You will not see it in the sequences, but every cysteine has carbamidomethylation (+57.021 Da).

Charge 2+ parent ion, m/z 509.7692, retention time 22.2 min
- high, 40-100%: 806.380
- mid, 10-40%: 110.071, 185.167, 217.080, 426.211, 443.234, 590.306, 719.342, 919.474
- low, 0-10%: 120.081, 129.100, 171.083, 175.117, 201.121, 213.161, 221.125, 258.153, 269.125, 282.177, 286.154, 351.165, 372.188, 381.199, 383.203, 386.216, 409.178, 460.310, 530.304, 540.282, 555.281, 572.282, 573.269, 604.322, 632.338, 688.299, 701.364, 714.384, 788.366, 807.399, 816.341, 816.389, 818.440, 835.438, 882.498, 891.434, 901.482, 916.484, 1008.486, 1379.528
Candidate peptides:
1. VLSEFPGNR (0.99)
PTMs: none
Elemental formula: C45H71N13O14
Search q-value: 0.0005
Fragment matches: 120.081 immonium F, 175.117 y1, 185.167 a2, 201.121 internal LS, 213.161 b2, 217.080 internal SE, 269.125 internal PGN, 282.177 b3-H2O, 426.211 y4-NH3, 443.234 y4, 573.269 y5-NH3, 590.306 y5, 719.342 y6, 788.366 y7-H2O, 806.380 y7, 919.474 y8

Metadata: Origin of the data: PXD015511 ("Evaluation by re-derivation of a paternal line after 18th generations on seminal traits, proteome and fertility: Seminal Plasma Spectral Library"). Sample origin: Oryctolagus cuniculus. Experimental condition: strain: paternal line R; material: seminal plasma; extract: 1D SDS-PAGE gel slices, in-gel trypsin digest. Proteins were subjected to digestion with trypsin. Instrument: TripleTOF 5600.